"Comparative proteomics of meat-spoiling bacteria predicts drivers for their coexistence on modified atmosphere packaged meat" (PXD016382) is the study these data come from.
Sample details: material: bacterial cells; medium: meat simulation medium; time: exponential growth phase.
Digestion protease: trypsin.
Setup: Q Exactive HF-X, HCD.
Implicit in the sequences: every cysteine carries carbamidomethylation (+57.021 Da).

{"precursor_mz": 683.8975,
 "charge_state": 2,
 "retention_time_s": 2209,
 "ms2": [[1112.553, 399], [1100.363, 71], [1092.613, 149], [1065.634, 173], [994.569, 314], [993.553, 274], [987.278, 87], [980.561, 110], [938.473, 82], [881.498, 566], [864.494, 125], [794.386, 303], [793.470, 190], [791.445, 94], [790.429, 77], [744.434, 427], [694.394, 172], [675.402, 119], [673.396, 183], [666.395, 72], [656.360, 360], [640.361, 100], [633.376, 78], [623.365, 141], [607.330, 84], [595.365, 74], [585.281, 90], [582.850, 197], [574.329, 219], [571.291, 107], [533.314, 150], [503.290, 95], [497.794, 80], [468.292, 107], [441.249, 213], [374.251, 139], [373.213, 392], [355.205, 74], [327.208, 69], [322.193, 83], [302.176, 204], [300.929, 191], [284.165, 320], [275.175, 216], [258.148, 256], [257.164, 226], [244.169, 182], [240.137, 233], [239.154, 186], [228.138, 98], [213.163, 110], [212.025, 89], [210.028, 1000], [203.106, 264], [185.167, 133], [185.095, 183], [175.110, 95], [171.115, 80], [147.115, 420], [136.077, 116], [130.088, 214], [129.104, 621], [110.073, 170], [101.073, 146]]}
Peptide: TTVALHAVAEVQK
Reliability: near certain, 99%
Source protein: Protein RecA (recA, A0AAW8R8I8); Position in protein: 72-84; Organism: Carnobacterium divergens; Measured neutral mass: 1365.780 Da
Peak assignments:
- Q immonium, 101.073
- H immonium, 110.073
- y1-H2O, 129.104
- y1-NH3, 130.088
- y1, 147.115
- int(VA), 171.115
- a2, 175.110
- b2-H2O, 185.095
- b2, 203.106
- int(VQ), 228.138
- y2-H2O, 257.164
- y2-NH3, 258.148
- y2, 275.175
- b3-H2O, 284.165
- b3, 302.176
- int(ALH), 322.193
- b4-H2O, 355.205
- b4, 373.213
- y3, 374.251
- y8++, 441.249
- b5-H2O, 468.292
- y9++, 497.794
- y4, 503.290
- y10++, 533.314
- y5, 574.329
- y11++, 582.850
- a6, 595.365
- b6, 623.365
- y12++, 633.376
- y6-NH3, 656.360
- y6, 673.396
- b7, 694.394
- y7, 744.434
- b8, 793.470
- b9, 864.494
- y8, 881.498
- b10, 993.553
- y9, 994.569
- y10, 1065.634
- b11, 1092.613